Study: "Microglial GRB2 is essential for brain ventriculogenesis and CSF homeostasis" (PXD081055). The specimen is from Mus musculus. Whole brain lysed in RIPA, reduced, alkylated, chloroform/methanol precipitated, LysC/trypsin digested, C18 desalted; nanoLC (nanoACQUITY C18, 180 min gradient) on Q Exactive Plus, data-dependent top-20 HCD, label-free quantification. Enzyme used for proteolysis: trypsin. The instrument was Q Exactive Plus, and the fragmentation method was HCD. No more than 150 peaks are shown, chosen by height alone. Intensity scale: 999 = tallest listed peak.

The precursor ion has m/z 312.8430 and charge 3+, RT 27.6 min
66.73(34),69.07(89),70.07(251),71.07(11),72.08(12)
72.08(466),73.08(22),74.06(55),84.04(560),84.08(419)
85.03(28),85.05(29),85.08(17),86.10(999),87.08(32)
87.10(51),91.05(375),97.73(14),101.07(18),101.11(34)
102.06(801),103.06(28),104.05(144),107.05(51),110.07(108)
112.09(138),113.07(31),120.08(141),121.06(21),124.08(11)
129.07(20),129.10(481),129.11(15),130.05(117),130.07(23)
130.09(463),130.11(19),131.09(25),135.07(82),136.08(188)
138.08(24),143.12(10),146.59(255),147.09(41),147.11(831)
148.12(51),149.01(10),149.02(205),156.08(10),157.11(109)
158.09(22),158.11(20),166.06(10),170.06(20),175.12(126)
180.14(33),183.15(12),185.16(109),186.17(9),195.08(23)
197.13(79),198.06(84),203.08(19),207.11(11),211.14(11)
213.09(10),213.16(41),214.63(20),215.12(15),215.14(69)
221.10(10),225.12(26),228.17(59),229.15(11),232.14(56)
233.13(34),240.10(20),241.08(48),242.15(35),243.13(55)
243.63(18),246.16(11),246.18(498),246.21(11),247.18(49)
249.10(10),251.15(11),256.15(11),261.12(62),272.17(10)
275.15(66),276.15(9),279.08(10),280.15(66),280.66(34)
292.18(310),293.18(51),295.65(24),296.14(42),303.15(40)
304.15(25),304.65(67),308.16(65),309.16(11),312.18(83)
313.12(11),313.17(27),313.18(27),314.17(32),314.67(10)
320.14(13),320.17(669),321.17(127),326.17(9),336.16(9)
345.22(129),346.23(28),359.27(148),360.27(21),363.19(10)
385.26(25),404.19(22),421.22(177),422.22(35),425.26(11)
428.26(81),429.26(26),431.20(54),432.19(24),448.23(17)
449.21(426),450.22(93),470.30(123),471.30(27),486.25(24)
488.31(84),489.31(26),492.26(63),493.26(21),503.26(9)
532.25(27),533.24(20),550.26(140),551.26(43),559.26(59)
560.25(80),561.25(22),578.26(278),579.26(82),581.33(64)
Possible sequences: {"RYEEIVK": 0.99}
Chemical formula: C42H69N11O13; Theoretical neutral mass: 935.5076 Da; Error: -0.5 ppm; Matched intensity: 69%; Taxon: Mus musculus; Measured neutral mass: 935.507 Da; Order not shown by the fragments: R1-Y2
Matched peaks: 72.08 = imm. V, 73.08 = imm. V isotope, 74.06 = y1++, 84.04 = imm. E-H2O, 84.08 = imm. K-NH3, 85.05 = imm. E-H2O isotope, 85.08 = imm. K-NH3 isotope, 86.10 = imm. L/I, 87.10 = imm. L/I isotope, 101.11 = imm. K, 102.06 = imm. E, 103.06 = imm. E isotope, 112.09 = imm. R-NH3, 129.10 = y1-H2O+, 129.11 = a1+, 130.09 = y1-NH3+, 131.09 = y1-NH3+ isotope, 136.08 = imm. Y, 147.11 = y1+, 148.12 = y1+ isotope, 180.14 = y3++, 185.16 = int(IV-CO), 186.17 = int(IV-CO) isotope, 213.16 = int(IV), 215.14 = int(EI-CO), 225.12 = int(EI-H2O), 228.17 = y2-H2O+, 229.15 = y2-NH3+, 243.13 = int(EI), 246.18 = y2+, 247.18 = y2+ isotope, 292.18 = a2+, 293.18 = a2+ isotope, 303.15 = b2-NH3+, 320.17 = b2+, 321.17 = b2+ isotope, 359.27 = y3+, 360.27 = y3+ isotope, 421.22 = a3+, 422.22 = a3+ isotope, 431.20 = b3-H2O+, 449.21 = b3+, 450.22 = b3+ isotope, 470.30 = y4-H2O+, 471.30 = y4-H2O+ isotope, 488.31 = y4+, 489.31 = y4+ isotope, 550.26 = a4+, 551.26 = a4+ isotope, 560.25 = b4-H2O+, 561.25 = b4-H2O+ isotope, 578.26 = b4+, 579.26 = b4+ isotope